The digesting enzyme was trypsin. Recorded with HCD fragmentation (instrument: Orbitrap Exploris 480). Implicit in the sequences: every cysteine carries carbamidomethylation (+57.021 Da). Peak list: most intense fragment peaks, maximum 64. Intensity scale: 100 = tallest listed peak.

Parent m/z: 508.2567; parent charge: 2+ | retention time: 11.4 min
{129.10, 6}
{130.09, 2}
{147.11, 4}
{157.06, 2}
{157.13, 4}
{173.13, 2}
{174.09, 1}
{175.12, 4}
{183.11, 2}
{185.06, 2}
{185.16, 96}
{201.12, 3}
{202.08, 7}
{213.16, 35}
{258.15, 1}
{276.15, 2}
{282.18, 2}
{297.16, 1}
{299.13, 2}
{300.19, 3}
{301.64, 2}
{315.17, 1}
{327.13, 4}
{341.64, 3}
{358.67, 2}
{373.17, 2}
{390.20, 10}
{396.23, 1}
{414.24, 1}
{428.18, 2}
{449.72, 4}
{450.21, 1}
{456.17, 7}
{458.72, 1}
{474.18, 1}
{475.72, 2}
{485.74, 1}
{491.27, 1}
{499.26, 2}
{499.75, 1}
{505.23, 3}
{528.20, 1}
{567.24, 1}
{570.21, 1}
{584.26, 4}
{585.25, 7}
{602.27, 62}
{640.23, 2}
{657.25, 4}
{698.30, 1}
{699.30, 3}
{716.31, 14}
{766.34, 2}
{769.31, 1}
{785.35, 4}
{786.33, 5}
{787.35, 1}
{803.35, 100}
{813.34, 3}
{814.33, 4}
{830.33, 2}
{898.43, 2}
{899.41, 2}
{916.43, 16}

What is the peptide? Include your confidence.
VLSNPDNEK
Confidence: 99%
Alternatives: none close

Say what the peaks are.
147.11 is y1, 276.15 is y2, 390.20 is y3, 505.23 is y4, 602.27 is y5, 301.64 is y5++, 716.31 is y6, 358.67 is y6++, 803.35 is y7, 916.43 is y8, 458.72 is y8++, 213.16 is b2, 300.19 is b3, 414.24 is b4, 129.10 is y1-H2O, 130.09 is y1-NH3, 258.15 is y2-H2O, 373.17 is y3-NH3, 584.26 is y5-H2O, 585.25 is y5-NH3, 698.30 is y6-H2O, 699.30 is y6-NH3, 785.35 is y7-H2O, 786.33 is y7-NH3, 898.43 is y8-H2O, 899.41 is y8-NH3, 449.72 is y8-H2O++, 450.21 is y8-NH3++, 282.18 is b3-H2O, 396.23 is b4-H2O, 185.16 is a2, 499.26 is parent-H2O++, 499.75 is parent-NH3++, 173.13 is internal LS-CO, 174.09 is internal SN-CO, 183.11 is internal LS-H2O, 201.12 is internal LS, 202.08 is internal SN, 297.16 is internal LSN-H2O, 299.13 is internal SNP, 315.17 is internal LSN, 327.13 is internal NPD, 456.17 is internal PDNE